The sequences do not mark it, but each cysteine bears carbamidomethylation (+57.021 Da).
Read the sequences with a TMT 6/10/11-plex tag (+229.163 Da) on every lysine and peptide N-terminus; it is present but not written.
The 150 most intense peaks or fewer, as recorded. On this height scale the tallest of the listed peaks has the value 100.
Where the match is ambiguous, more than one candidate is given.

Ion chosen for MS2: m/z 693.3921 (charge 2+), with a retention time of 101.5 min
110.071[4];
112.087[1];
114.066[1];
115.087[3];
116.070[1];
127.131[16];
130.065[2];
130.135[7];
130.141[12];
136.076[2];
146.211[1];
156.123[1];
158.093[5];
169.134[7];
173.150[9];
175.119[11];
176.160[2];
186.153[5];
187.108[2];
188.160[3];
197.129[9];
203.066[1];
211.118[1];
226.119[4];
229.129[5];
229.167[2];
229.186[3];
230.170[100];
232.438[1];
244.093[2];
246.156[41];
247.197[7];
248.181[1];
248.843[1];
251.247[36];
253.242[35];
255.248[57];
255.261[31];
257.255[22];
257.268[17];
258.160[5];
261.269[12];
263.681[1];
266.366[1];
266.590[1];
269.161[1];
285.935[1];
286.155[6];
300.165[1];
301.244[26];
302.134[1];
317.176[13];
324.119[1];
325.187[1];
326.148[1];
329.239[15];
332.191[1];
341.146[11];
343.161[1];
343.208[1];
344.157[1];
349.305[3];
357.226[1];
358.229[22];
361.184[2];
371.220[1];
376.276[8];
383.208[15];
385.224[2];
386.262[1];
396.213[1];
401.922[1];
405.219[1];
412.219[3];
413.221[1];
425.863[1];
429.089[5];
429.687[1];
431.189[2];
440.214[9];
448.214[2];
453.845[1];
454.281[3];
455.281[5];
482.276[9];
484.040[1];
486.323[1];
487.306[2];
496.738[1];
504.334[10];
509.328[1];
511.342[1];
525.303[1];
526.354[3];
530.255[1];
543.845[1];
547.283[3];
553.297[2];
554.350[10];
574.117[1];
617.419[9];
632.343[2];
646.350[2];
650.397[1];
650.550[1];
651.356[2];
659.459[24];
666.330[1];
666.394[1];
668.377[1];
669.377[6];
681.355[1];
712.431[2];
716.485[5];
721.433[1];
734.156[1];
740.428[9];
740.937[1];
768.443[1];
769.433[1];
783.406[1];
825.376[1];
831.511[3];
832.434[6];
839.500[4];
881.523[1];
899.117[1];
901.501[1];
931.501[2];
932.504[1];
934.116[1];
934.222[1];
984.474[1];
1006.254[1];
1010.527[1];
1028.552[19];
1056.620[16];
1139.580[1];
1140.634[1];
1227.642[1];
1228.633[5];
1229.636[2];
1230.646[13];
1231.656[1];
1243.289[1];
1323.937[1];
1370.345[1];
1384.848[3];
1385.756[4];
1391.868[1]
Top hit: QPVWVVSDAR
Conf.: very strong
PTMs: only the fixed ones
Molecular formula: C60[13C]4H101N16[15N]O17
Theoretical neutral mass: 1384.7666 Da
Precursor mass error: +2.2 ppm
Intensity explained: 34%
Species: Cyprinodon variegatus
Peak assignments: 112.087 -> Imm-R-NH3, 127.131 -> reporter, 130.135 -> reporter, 130.141 -> reporter, 158.093 -> y1-NH3, 175.119 -> y1, 229.129 -> y2-NH3, 230.170 -> tag ion, 246.156 -> y2, 344.157 -> y3-NH3, 358.229 -> b1, 361.184 -> y3, 431.189 -> y4-NH3, 448.214 -> y4, 455.281 -> b2, 526.354 -> a3, 530.255 -> y5-NH3, 547.283 -> y5, 554.350 -> b3, 646.350 -> y6, 712.431 -> a4, 740.428 -> b4, 832.434 -> y7, 839.500 -> b5, 931.501 -> y8, 932.504 -> y8 13C, 1028.552 -> y9, 1140.634 -> b8
Probably mixed in: VPQDVLQK (2+), giving 376.276 -> y1, 504.334 -> y2, 617.419 -> y3, 669.377 -> b4, 716.485 -> y4, 768.443 -> b5, 831.511 -> y5, 1056.620 -> y7

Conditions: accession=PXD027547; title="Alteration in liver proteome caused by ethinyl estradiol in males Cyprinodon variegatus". Biological source: Cyprinodon variegatus. Sample details: run type: fraction series; material: liver; sex: male; TMT mix: 5 ethinyl estradiol 100 ng/L pools and 5 solvent control (DMSO) pools; time: 7 days exposure. The proteins were cleaved with trypsin. These spectra were measured on LTQ Orbitrap Elite.